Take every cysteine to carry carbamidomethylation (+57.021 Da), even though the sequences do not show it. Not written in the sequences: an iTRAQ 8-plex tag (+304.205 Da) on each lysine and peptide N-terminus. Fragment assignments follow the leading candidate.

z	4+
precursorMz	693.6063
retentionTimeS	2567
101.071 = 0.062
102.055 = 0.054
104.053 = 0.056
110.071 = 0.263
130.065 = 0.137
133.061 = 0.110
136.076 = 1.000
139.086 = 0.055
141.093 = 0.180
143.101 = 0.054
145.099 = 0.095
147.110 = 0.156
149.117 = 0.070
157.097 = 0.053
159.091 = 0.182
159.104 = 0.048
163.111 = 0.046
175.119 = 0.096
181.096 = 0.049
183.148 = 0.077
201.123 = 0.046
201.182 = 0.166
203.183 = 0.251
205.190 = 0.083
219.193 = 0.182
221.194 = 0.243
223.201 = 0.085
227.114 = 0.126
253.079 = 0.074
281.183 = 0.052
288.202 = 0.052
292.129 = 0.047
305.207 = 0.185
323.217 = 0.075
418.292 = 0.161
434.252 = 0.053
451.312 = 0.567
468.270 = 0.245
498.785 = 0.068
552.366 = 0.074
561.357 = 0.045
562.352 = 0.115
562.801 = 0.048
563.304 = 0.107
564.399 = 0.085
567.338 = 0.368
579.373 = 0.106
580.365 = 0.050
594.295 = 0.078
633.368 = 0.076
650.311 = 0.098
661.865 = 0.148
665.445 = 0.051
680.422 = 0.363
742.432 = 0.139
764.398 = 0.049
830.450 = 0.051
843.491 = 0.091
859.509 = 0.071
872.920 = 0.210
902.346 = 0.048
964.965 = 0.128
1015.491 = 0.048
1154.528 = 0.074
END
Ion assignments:
mz,ion
451.312,y1
579.373,y2
742.432,y3
964.965,y13++
468.270,b1
567.338,b2
680.422,b3
843.491,b4
872.920,b12++
1015.491,b14++
562.352,y2-NH3
562.801,y6-H2O++
563.304,y6-NH3++
292.129,int. YQ
101.071,imm(Q)
102.055,imm(E)
136.076,imm(Y)
159.091,imm(W)
Peptide: YVLYPSSEDRDDWVYQK
Confidence in the match: 99%
Molecular formula: C113[13C]14H187N29[15N]2O38; Error: -3.7 ppm; Bonds covered: 8 of 16; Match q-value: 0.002; Protein: VCBS repeat-containing protein (C7M84_000902, A0A423TV81); Precursor neutral mass: 2770.396 Da; Residues whose order the peaks leave open: P5-D12, W13-V14

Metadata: organism=Penaeus vannamei. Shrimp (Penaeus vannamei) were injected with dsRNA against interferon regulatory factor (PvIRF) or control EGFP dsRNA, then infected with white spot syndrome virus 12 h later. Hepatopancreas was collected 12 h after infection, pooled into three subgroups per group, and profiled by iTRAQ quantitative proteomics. The digest was prepared with trypsin. Run on Q Exactive HF.